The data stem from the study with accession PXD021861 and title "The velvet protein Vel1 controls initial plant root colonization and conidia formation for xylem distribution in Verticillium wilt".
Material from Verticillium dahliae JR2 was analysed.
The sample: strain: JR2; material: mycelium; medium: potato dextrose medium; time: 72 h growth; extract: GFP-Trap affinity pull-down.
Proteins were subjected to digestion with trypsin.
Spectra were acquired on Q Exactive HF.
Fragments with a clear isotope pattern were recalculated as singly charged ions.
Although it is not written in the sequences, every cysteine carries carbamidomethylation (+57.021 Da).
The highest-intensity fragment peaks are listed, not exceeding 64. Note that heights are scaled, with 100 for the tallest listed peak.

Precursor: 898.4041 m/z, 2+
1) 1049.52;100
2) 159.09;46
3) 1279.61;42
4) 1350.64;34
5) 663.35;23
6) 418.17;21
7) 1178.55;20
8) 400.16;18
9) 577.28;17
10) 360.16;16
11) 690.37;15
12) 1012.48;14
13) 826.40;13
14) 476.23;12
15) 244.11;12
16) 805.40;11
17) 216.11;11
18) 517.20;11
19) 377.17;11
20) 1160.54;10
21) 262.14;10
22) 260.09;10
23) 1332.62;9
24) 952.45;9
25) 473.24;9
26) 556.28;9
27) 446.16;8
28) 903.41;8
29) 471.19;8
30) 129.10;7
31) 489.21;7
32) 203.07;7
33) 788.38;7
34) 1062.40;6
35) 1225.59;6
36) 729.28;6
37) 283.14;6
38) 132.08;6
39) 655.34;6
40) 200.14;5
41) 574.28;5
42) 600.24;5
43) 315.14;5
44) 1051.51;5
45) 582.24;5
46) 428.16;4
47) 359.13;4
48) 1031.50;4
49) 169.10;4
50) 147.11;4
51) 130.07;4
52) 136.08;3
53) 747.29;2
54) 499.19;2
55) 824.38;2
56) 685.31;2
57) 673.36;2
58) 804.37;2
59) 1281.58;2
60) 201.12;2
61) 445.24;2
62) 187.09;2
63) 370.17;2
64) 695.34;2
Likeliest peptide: SDGWATEPFDLTVDDK [high, 99%]
Calculated monoisotopic mass: 1794.7948 Da
Precursor error: -0.7 ppm
Explained intensity: 74%
Cleavages seen: 13 of 15
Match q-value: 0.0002
Species: Verticillium dahliae
Observed mass: 1794.794 Da
Residues the ladder does not order: S1-D2, P8-F9
Fragment matches: 129.10 -> y(1)-H2O; 147.11 -> y(1); 159.09 -> immonium W; 201.12 -> internal TV; 203.07 -> b(2); 216.11 -> internal GW-CO; 244.11 -> internal GW; 260.09 -> b(3); 262.14 -> y(2); 315.14 -> internal GWA; 359.13 -> internal DGW; 360.16 -> internal PFD; 377.17 -> y(3); 418.17 -> a(4); 428.16 -> b(4)-H2O; 446.16 -> b(4); 473.24 -> internal PFDL; 476.23 -> y(4); 489.21 -> a(5); 499.19 -> b(5)-H2O; 517.20 -> b(5); 574.28 -> internal PFDLT; 577.28 -> y(5); 600.24 -> b(6)-H2O; 673.36 -> internal PFDLTV; 690.37 -> y(6); 729.28 -> b(7)-H2O; 747.29 -> b(7); 805.40 -> y(7); 1031.50 -> y(9)-H2O; 1049.52 -> y(9); 1160.54 -> y(10)-H2O; 1178.55 -> y(10); 1279.61 -> y(11); 1332.62 -> y(12)-H2O; 1350.64 -> y(12)